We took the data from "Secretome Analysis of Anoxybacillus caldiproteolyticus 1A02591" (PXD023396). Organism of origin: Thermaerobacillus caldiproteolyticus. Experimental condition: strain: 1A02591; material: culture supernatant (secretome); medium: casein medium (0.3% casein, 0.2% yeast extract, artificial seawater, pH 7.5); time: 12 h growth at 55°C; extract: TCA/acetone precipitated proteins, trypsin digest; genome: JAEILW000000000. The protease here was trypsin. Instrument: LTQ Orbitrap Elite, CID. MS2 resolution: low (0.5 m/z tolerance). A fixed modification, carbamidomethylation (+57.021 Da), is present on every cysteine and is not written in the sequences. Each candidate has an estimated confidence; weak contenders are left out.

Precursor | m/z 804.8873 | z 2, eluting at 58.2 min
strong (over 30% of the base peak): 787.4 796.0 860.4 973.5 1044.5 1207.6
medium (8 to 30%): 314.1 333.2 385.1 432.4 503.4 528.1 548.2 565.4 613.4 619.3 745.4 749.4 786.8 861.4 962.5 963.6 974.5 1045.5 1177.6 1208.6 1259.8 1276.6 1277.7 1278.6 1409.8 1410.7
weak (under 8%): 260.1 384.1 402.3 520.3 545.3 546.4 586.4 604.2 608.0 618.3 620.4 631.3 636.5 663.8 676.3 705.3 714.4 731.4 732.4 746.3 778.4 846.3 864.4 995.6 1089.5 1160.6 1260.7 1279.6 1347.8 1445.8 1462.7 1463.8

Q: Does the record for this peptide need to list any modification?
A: No, none.

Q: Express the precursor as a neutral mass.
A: Taking the proton mass 1.00728 off the m/z and then multiplying by 2 gives 1607.760 Da.

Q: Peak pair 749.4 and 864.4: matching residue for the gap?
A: The gap equals 115.0 and corresponds to aspartate (D), which has a residue mass of 115.0.

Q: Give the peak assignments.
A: 333.2 is y3, 503.4 is y5, 631.3 is y6, 745.4 is y7, 860.4 is y8, 973.5 is y9, 1044.5 is y10, 1207.6 is y11, 604.2 is y11^2, 1278.6 is y12, 1409.8 is y13, 705.3 is y13^2, 749.4 is b7, 864.4 is b8, 1177.6 is b11, 1276.6 is b12, 613.4 is y6-H2O, 1463.8 is y14-NH3, 314.1 is b3-NH3, 384.1 is b4-H2O, 385.1 is b4-NH3, 548.2 is b5-NH3, 618.3 is b6-H2O, 619.3 is b6-NH3, 731.4 is b7-H2O, 846.3 is b8-H2O, 1089.5 is b10-NH3, 1160.6 is b11-NH3, 796.0 is precursor-H2O^2, 620.4 is b6-NH3 13C, 746.3 is y7 13C, 861.4 is y8 13C, 974.5 is y9 13C, 1045.5 is y10 13C, 1208.6 is y11 13C, 1277.7 is b12 13C, 1279.6 is y12 13C, 1410.7 is y13 13C

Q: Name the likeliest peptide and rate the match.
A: QAMAYAIDNQAVADK (secure)

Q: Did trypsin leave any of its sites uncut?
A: Missed sites: 0.

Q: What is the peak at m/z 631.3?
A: The identity of the m/z 631.3 peak is y6: the last 6 residues (QAVADK), charge 1+.